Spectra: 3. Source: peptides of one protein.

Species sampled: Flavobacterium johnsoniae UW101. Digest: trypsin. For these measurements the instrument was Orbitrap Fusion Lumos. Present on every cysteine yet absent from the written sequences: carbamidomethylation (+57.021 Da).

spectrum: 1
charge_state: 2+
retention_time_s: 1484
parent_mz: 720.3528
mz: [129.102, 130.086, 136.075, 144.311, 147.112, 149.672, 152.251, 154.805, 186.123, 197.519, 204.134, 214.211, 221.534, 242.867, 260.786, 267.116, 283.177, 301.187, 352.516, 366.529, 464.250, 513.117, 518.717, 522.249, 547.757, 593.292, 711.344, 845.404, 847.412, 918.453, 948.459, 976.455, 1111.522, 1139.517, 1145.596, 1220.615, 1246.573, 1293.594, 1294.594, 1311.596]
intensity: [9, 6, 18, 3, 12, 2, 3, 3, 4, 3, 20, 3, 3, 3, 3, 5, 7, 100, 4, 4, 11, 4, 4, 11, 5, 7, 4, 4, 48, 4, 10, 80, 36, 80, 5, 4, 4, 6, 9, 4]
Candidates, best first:
1. MYARPIDEYPGK [high]
Annotated peaks: y1 at 147.112, y2 at 204.134, y3 at 301.187, y4 at 464.250, y5 at 593.292, y8 at 918.453, y10 at 1145.596, b4 at 522.249, b7 at 847.412, b8 at 976.455, b9 at 1139.517, b11 at 1293.594, y1-H2O at 129.102, y1-NH3 at 130.086, y2-H2O at 186.123, y3-H2O at 283.177, a2 at 267.116, a8 at 948.459, a9 at 1111.522, prec-H2O++ at 711.344, imm(Y) at 136.075, b11 M+1 at 1294.594

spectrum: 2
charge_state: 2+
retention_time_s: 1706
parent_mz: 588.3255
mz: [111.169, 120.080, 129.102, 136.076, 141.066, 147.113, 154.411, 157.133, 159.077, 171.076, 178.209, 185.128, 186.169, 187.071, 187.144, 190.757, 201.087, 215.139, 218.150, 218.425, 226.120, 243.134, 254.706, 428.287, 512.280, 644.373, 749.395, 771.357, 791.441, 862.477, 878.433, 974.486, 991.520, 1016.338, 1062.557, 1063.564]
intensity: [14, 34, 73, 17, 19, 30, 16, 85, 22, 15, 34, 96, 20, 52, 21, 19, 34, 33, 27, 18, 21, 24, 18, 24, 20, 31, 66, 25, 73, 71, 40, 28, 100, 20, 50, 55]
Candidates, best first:
1. IAEAFNQAIAK [high]
Annotated peaks: y1 at 147.113, y2 at 218.150, y6 at 644.373, y7 at 791.441, y8 at 862.477, y9 at 991.520, y10 at 1062.557, b2 at 185.128, y1-H2O at 129.102, y9-NH3 at 974.486, a2 at 157.133, AE internal at 201.087, imm(F) at 120.080, y10 M+1 at 1063.564

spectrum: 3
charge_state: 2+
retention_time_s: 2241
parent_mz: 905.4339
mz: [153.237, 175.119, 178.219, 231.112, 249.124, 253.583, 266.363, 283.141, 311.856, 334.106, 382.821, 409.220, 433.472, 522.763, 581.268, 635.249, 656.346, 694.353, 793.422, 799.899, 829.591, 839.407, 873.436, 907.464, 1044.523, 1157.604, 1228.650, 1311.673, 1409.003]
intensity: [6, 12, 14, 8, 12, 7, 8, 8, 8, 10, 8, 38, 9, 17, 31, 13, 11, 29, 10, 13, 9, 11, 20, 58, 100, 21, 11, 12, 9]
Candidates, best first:
1. FTADM[+15.9949]AIHNVIGDSFR [high]
Annotated peaks: y1 at 175.119, y3 at 409.220, y5 at 581.268, y6 at 694.353, y7 at 793.422, y8 at 907.464, y9 at 1044.523, y9++ at 522.763, y10 at 1157.604, y11 at 1228.650, b2 at 249.124, y12-CH4SO at 1311.673, b2-H2O at 231.112, b6-H2O at 635.249, b8-CH4SO at 839.407, prec-CH4SO++ at 873.436, ADM[+15.9949] internal at 334.106

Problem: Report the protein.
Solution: Urocanate hydratase (hutU, A5FIN3).

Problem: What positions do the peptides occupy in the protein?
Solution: MYARPIDEYPGK (84-95), IAEAFNQAIAK (512-522), FTADMAIHNVIGDSFR (556-571).

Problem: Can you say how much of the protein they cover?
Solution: Covered: 39 of 658 residues = 6%.